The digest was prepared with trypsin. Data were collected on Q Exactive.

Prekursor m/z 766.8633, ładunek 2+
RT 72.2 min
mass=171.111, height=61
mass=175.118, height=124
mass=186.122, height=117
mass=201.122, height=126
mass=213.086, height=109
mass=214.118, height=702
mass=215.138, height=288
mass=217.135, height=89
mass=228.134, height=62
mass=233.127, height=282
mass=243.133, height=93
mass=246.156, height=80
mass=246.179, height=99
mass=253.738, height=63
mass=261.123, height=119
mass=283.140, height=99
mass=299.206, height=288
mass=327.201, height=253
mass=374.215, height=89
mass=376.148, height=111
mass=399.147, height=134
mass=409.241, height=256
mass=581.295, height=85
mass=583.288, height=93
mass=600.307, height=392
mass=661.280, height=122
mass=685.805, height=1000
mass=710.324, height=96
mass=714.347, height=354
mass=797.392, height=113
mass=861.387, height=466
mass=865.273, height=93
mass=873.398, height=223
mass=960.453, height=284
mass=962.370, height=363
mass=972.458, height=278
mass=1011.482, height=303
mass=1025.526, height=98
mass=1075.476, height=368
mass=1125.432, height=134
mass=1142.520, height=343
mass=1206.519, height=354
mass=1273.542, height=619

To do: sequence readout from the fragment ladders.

Taking the precursor at m/z 766.8633 with its charge of 2+, we get a neutral mass of 1531.712 Da.

y ladder as read from the C-terminus, with water plus a proton (19.018) as the base:
y1 175.118: +156.100 = R
y2 246.156: +71.038 = A
y3 374.215: +128.059 = Q
y5 600.307: +226.092 = tentatively E + P, order unknown
y6 714.347: +114.040 = N
y7 861.387: +147.040 = M(+15.99)
y8 960.453: +99.066 = V
y9 1075.476: +115.023 = D
y10 1206.519: +131.043 = M
How far from the last y ion to MH+? 326.20 = an unresolved gap

b series (read from the N-terminus; start 1.007, a proton):
b? 214.118: +213.111 = tentatively G + R, or N + V, order unknown
b? 327.201: +113.083 = L/I

Combined: [213.111]LMDVM(ox)N[226.092]QAR. These steps give only the mass of each gap. Read L as L or I.

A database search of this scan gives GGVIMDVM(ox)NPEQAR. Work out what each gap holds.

GGV weighs 213.111, for the gap of 213.111.
PE weighs 226.095, for the gap of 226.092.
Its calculated mass is 1531.712 Da, and the precursor gives 1531.712.

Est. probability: 0.99
Assignments: y1 (175.12); a3 (186.12); b3 (214.12); y2 (246.16); a4 (299.21); b4 (327.20); y3 (374.22); y5 (600.31); y6 (714.35); y7-CH4SO (797.39); y7 (861.39); y8 (960.45); y9-CH4SO (1011.48); y9 (1075.48); y10-CH4SO (1142.52); y10 (1206.52)